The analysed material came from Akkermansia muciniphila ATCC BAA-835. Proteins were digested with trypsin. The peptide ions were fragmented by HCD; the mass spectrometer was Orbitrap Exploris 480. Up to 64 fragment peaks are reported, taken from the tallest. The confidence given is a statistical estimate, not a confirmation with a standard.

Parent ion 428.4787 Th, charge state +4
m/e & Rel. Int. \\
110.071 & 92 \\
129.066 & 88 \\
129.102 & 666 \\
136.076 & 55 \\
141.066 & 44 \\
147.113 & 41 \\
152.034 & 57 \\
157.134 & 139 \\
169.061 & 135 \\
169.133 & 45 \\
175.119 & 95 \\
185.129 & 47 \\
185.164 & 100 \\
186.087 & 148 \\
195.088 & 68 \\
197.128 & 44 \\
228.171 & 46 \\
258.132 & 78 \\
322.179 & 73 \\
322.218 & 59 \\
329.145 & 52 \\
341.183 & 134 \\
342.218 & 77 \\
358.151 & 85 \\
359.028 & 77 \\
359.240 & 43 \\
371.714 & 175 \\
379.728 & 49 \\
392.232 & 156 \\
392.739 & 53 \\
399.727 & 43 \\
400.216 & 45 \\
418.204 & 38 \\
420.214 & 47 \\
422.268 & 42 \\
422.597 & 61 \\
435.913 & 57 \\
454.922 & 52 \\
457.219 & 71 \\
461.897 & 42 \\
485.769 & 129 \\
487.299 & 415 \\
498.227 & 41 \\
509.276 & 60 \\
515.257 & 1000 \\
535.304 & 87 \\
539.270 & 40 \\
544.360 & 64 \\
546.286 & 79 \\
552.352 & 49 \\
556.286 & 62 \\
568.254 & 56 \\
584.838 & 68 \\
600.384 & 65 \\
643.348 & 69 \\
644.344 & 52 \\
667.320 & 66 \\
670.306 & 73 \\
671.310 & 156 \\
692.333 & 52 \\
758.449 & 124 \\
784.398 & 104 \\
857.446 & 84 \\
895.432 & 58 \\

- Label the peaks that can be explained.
  175.119 → y_1
418.204 → y_3
515.257 → y_4
258.132 → y_4^2
643.348 → y_5
322.179 → y_5^2
371.714 → y_6^2
857.446 → y_7
485.769 → y_8^2
535.304 → y_9^2
584.838 → y_10^2
435.913 → y_11^3
454.922 → y_12^3
509.276 → y_13^3
186.087 → b_2
498.227 → y_4-NH3
169.061 → b_2-NH3
358.151 → internal YGH
457.219 → internal YGHV
110.071 → immonium H
136.076 → immonium Y

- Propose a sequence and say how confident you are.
  #1 GQYGHVVIDVKPNER (very strong)

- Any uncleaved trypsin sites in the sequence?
  No site was missed.

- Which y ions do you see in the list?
  y1, y3, y4, y5, y6, y7, y8, y9, y10, y11, y12 and y13.